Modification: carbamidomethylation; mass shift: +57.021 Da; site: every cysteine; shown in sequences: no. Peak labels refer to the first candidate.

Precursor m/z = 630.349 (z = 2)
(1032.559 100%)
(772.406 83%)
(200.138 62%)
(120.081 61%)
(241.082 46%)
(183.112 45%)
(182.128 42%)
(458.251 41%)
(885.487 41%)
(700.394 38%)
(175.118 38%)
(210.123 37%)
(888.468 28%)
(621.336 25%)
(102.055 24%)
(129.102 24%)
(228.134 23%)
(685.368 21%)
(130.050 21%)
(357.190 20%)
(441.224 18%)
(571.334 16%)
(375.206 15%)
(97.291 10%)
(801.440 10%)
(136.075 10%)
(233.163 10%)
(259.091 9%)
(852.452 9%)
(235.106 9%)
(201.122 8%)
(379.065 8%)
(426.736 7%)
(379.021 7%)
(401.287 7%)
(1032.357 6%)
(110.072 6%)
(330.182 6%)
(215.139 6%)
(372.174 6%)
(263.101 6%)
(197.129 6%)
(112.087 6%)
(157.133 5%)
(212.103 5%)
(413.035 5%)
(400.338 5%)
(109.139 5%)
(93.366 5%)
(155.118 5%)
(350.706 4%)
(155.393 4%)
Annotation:
175.118  y1
458.251  y3
571.334  y4
685.368  y5
772.406  y6
885.487  y7
1032.559  y8
228.134  b2
375.206  b3
441.224  y3-NH3
210.123  b2-H2O
357.190  b3-H2O
200.138  a2
621.336  p-H2O 2+
183.112  int IS-H2O
201.122  int IS
112.087  imm. R-NH3
120.081  imm. F
Top candidate: QVFISNLPWR
Probability: 0.99
PTMs: none
Calculated monoisotopic mass: 1258.6822 Da
Explained intensity: 62%
Bond coverage: 7 of 9
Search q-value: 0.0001
Protein match: RNA recognition motif-containing protein (TGGT1_262620, A0A125YHM1)
Taxon: Toxoplasma gondii
Measured neutral mass: 1258.683 Da
Residues the ladder does not order: Q1-V2, P8-W9

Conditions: Organism: Toxoplasma gondii GT1. Protein digestion was performed with trypsin. Acquisition was done on Q Exactive Plus.